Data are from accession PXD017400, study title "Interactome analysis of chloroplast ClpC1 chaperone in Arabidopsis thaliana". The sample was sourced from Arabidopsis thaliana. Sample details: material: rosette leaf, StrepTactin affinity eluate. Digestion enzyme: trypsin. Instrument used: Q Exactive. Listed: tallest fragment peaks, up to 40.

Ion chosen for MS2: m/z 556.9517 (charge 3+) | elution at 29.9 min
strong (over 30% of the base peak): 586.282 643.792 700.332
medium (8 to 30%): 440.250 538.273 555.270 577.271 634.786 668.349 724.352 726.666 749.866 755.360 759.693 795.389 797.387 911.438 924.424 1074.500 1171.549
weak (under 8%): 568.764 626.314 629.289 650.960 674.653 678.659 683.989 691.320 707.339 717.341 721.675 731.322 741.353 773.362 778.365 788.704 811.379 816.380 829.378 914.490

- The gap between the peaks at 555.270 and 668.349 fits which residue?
  The spacing comes out at 113.079. That corresponds to leucine or isoleucine (L/I), residue mass 113.084.

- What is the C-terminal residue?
  Arginine, written R.

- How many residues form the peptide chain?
  14 amino acid residues.

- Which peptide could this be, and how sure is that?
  {"GLVIDPYNELDHQR": "confident, 99%"}

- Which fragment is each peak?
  {"y4+": 555.270, "y9-H2O++": 577.271, "y9++": 586.282, "y10-H2O++": 634.786, "y10++": 643.792, "y5+": 668.349, "y11-H2O++": 691.320, "y11++": 700.332, "y12-NH3++": 741.353, "y12++": 749.866, "y6+": 797.387, "y7+": 911.438, "y8+": 1074.500, "y9+": 1171.549}

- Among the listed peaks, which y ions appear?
  y4, y5, y6, y7, y8, y9, y10, y11 and y12.

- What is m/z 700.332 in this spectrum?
  What appears at m/z 700.332 is y11++, namely the last 11 residues (IDPYNELDHQR), charge 2+.

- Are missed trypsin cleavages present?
  No, none.